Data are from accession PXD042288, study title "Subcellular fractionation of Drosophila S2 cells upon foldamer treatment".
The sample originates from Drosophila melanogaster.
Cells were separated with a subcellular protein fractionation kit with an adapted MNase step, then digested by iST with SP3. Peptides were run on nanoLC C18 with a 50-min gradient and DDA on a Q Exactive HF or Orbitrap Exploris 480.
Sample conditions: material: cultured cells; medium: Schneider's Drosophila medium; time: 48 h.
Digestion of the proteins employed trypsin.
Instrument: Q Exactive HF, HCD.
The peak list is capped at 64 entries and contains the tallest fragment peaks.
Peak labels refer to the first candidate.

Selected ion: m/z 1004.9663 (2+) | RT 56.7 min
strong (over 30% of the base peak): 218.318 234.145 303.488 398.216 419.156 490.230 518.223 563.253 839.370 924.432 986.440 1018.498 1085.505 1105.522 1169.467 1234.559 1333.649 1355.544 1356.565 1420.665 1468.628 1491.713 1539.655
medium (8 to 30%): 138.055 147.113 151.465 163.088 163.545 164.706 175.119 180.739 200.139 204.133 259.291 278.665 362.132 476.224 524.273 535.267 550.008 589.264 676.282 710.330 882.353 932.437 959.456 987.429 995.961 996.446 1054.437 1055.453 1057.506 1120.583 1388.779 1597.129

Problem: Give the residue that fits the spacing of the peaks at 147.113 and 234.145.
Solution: The observed gap, 87.032, agrees with the residue mass of serine (S), 87.032.

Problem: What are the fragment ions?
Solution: 147.113 (y1), 234.145 (y2), 535.267 (y5), 924.432 (y8), 476.224 (b4), 563.253 (b5), 710.330 (b6), 839.370 (b7), 986.440 (b8), 1085.505 (b9), 1057.506 (a9), 995.961 (precursor-H2O²⁺), 996.446 (precursor-NH3²⁺)

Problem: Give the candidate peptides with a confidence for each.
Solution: (-17.03)-QLNHSFEFVPEYATESK (0.99)